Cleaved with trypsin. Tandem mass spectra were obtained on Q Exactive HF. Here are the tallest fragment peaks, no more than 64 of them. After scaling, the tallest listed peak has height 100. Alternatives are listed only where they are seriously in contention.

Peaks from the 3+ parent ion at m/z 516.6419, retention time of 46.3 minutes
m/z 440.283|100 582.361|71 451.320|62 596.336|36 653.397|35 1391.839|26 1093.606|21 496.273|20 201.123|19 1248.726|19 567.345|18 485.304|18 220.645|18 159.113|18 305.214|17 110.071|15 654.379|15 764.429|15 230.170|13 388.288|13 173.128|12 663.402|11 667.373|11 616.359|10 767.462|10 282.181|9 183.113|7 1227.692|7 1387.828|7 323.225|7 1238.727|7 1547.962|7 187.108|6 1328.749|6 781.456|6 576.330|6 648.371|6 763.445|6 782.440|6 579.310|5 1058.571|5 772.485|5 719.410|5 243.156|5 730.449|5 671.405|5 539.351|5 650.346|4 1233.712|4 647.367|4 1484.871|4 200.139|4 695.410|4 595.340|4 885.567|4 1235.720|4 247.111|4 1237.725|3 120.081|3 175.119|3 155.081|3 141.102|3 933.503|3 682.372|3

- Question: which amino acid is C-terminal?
  K, that is, lysine.

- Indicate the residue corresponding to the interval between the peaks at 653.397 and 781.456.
  Difference 128.059, in line with glutamine (Q) (residue mass 128.059).

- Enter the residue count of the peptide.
  8 residues.

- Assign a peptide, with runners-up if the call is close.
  {"[+304.2071]-LSVYQAMK[+304.2071]": 0.98}

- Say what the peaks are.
  cleaved tag (305.214), y1 (451.320), y2 (582.361), y3 (653.397), y4-H2O (763.445), y4-NH3 (764.429), b4 (767.462), y4 (781.456)

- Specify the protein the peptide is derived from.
  Plectin (Plec, P30427), residues 4087 to 4094.